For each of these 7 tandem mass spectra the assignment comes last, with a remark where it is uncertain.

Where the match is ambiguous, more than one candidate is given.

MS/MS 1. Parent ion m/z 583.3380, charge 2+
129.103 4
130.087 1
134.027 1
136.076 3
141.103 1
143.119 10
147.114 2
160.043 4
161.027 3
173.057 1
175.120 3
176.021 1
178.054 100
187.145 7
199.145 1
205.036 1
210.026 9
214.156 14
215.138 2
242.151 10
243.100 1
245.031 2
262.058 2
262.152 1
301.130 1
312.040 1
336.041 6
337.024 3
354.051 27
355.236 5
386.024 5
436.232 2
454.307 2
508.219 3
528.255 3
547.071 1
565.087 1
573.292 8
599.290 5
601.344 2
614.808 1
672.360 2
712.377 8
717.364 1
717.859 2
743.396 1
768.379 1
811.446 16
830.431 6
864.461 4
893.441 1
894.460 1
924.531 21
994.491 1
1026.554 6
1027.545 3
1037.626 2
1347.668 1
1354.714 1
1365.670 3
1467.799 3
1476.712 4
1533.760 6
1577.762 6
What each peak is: y1 (175.120) | y4 (528.255) | y5 (599.290) | y6 (712.377) | y7 (811.446) | y8 (924.531) | b2 (242.151) | b3 (355.236) | b4 (454.307) | a2 (214.156)
Sequence: (cam)-ALIVLAHSER
Confidence in the match: 70%

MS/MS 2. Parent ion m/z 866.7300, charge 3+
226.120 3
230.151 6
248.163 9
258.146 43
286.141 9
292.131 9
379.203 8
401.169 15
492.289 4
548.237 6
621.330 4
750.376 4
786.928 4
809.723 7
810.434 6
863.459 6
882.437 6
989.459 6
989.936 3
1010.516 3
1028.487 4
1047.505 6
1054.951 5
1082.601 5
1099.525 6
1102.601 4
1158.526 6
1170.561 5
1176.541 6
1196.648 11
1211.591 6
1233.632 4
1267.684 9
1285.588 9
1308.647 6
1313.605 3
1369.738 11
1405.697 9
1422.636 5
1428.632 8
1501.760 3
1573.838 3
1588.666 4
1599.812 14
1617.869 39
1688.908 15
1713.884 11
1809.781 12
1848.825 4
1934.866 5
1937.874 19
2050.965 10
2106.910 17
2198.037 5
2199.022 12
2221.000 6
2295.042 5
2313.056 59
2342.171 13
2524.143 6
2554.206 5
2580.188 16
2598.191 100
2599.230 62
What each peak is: y2 (248.163) | y3 (379.203) | y4 (492.289) | y5 (621.330) | y6 (750.376) | y7 (863.459) | y8 (1010.516) | y9 (1170.561) | y10 (1285.588) | y11 (1422.636) | y14 (1809.781) | y15 (1937.874) | y16 (2050.965) | y17 (2198.037) | y17(2+) (1099.525) | y18 (2313.056) | b2 (286.141) | b3 (401.169) | b4 (548.237) | b8 (1047.505) | b9 (1176.541) | b10 (1313.605) | b11 (1428.632) | b12 (1588.666) | b14 (1848.825) | b16 (2106.910) | y2-H2O (230.151) | y18-H2O (2295.042) | b9-H2O (1158.526) | a2 (258.146) | precursor (2598.191) | y17 iso1 (2199.022)
Sequence: (cam)-DIDFLKEEEHDC(cam)FLEEIMTK
Confidence in the match: 70%

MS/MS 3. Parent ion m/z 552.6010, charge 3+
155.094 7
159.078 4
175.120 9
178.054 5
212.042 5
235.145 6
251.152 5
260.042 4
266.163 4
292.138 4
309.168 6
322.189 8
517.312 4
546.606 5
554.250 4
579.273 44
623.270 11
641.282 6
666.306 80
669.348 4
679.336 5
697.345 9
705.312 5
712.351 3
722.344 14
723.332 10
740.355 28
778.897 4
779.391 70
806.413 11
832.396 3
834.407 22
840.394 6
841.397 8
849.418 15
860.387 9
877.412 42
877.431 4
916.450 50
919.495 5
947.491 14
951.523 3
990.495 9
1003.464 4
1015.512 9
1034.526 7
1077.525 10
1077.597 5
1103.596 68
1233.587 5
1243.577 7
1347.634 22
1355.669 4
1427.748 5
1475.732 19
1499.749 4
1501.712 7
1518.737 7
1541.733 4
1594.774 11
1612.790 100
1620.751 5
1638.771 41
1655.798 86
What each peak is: y1 (175.120) | y2 (322.189) | y4 (579.273) | y5 (666.306) | y6 (779.391) | y7 (916.450) | y8 (1015.512) | y10 (1233.587) | y11 (1347.634) | y12 (1518.737) | b2 (309.168) | b4 (554.250) | b5 (641.282) | b6 (740.355) | b7 (877.412) | b8 (990.495) | b9 (1077.525) | y12-NH3 (1501.712) | b2-NH3 (292.138) | b5-H2O (623.270) | b6-H2O (722.344) | b6-NH3 (723.332) | b7-NH3 (860.387) | a7 (849.418) | precursor (1655.798) | HL internal (251.152)
Sequence: HK(carb)NMSVHLSPC(cam)FR
Confidence in the match: 65%
Other contenders: (carb)-HKNMSVHLSPC(cam)FR [25%]
The doubt is over which residue is modified.

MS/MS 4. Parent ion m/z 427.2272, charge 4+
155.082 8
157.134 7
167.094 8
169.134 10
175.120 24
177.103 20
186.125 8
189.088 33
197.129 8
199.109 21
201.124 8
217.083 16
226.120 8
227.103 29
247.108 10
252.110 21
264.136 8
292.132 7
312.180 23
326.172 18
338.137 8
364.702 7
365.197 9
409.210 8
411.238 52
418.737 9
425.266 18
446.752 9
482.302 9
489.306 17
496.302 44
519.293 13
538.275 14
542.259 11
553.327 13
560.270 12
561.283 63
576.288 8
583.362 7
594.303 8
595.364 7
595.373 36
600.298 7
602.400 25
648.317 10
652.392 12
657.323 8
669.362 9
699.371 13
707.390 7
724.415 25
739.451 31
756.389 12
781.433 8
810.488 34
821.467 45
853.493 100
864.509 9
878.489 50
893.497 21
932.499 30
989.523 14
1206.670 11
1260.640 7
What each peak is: y1 (175.120) | y2 (312.180) | y3 (425.266) | y4 (496.302) | y5 (595.364) | y6 (724.415) | y7 (821.467) | y7(2+) (411.238) | b2 (217.083) | b5 (560.270) | b6 (657.323) | b7 (756.389) | y6-NH3 (707.390) | y8-H2O (932.499) | b5-H2O (542.259) | a2 (189.088) | PVE internal (326.172)
Sequence: DTGK(cam)TPVEPEVAIHR
Confidence in the match: 60%
Other contenders: (cam)-DTGKTPVEPEVAIHR [10%]
The doubt is over which residue is modified.

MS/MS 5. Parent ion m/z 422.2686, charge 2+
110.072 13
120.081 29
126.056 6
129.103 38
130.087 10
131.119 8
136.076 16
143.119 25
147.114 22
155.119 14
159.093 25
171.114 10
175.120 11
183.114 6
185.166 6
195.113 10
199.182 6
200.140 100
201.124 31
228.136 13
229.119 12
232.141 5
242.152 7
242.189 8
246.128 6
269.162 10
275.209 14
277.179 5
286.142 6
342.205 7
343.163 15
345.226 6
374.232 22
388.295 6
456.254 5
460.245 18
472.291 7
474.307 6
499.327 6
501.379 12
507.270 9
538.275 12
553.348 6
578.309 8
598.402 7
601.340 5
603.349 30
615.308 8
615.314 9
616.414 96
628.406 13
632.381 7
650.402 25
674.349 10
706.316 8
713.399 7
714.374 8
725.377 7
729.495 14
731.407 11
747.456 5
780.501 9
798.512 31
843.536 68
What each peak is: y1 (147.114) | y2 (275.209) | y3 (388.295) | y4 (501.379) | y6 (729.495) | b2 (228.136) | b3 (343.163) | y1-H2O (129.103) | y1-NH3 (130.087) | a2 (200.140) | precursor (843.536) | IDL internal (342.205)
Sequence: (cam)-GIDLLKK
Confidence in the match: 65%

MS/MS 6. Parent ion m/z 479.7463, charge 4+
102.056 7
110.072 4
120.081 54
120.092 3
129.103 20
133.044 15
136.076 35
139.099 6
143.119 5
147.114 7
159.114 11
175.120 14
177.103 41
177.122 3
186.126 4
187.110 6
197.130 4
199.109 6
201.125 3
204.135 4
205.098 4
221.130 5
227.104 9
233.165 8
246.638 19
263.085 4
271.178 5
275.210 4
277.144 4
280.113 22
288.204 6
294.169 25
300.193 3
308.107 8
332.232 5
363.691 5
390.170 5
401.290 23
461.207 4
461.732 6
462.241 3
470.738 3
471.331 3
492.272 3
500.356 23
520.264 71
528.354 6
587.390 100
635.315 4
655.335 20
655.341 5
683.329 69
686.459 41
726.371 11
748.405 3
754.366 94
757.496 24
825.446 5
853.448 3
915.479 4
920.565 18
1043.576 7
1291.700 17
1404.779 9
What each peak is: y1 (147.114) | y2 (332.232) | y4 (528.354) | y7 (915.479) | y8 (1043.576) | y10 (1291.700) | y11 (1404.779) | b2 (205.098) | y1-H2O (129.103) | a2 (177.103) | imm. E (102.056) | imm. F (120.081) | imm. C(cam) (133.044)
Sequence: GFC(cam)FITFKEEEPVK(cam)K
Confidence in the match: 45%
Other contenders: GFC(cam)FITFKEEEPVKK(cam) [20%]
The doubt is over which residue is modified.

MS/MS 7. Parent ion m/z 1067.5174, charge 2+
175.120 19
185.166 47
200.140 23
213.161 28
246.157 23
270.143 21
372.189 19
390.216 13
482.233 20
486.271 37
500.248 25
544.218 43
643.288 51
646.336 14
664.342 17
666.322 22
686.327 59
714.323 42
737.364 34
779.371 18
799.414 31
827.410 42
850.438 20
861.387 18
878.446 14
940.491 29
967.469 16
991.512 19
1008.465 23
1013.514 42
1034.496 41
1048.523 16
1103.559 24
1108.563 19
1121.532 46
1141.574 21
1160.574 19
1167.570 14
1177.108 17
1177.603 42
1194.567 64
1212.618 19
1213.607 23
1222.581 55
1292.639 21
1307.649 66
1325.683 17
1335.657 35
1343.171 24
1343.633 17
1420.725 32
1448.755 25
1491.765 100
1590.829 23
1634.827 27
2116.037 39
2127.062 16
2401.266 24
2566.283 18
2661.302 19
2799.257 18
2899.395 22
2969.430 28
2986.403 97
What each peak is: y1 (175.120) | y2 (246.157) | y7 (861.387) | y8 (1008.465) | y10 (1194.567) | y11 (1307.649) | y12 (1420.725) | y13 (1491.765) | y14 (1590.829) | b4 (544.218) | b5 (643.288) | b6 (714.323) | b7 (827.410) | b8 (940.491) | b15-H2O(2+) (878.446) | a6 (686.327) | a7 (799.414)
Sequence: FSDH(cam)VALLSVFQAWDDAR
Confidence in the match: 35%
Other contenders: (cam)-FSDHVALLSVFQAWDDAR [25%]; FSD(cam)HVALLSVFQAWDDAR [5%]
The doubt is over which residue is modified.

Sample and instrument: Taxon: Homo sapiens. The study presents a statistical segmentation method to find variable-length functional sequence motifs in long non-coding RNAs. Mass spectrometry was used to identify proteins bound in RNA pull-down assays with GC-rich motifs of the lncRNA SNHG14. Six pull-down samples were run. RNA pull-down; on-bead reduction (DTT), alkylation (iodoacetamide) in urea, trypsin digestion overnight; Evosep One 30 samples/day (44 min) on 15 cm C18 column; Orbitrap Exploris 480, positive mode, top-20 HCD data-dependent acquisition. Digestion protease: trypsin. The measurements were made on Orbitrap Exploris 480. The software merged each recognised isotope cluster into one peak at charge 1.